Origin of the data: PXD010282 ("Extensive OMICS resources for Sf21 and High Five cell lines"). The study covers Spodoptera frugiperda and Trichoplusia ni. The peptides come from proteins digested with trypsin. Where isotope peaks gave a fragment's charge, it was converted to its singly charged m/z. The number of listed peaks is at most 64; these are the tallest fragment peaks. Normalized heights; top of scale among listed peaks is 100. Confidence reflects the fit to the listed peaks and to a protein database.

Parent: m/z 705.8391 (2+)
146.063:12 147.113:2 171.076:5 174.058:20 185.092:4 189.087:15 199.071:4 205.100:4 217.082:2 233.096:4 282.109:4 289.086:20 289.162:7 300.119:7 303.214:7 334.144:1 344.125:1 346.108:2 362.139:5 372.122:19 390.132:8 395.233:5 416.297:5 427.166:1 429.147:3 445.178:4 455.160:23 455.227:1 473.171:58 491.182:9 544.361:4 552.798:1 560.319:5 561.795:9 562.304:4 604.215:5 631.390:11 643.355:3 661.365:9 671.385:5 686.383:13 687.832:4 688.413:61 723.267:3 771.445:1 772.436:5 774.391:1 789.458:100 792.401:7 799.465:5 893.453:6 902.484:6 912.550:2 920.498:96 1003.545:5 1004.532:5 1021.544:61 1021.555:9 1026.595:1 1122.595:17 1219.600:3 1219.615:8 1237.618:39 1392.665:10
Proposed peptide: (+42.01)-MDTTMTGSQIRK
Match confidence: secure
Mods: acetylation on the N-terminus | Molecular formula: C56H99N17O21S2 | Theoretical neutral mass: 1409.6643 Da | Error: -0.5 ppm | Explained intensity: 81% | Backbone bonds with an ion: 11 of 11 | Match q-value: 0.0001 | Stretches of unproven order: none
Fragment assignments:
y7+ 789.458
y8+ 920.498
y9+ 1021.544
y6+ 688.413
b4-H2O+ 473.171
y11+ 1237.618
b2+ 289.086
b1+ 174.058
b3-H2O+ 372.122
y10+ 1122.595
int DT-CO 189.087
a1+ 146.063
y5+ 631.390
y10++ 561.795
b4+ 491.182
b3+ 390.132
y11-H2O+ 1219.615
y2+ 303.214
y8-H2O+ 902.484
a3+ 362.139
y6-NH3+ 671.385
y3+ 416.297
y9-H2O+ 1003.545
b5-H2O+ 604.215
y7-NH3+ 772.436
y7++ 395.233
int DT-H2O 199.071
int TM-CO 205.100
y4+ 544.361
int TM 233.096
b6+ 723.267
int DT 217.082
y1+ 147.113
y7-H2O+ 771.445
int TTM 334.144
y10-H2O++ 552.798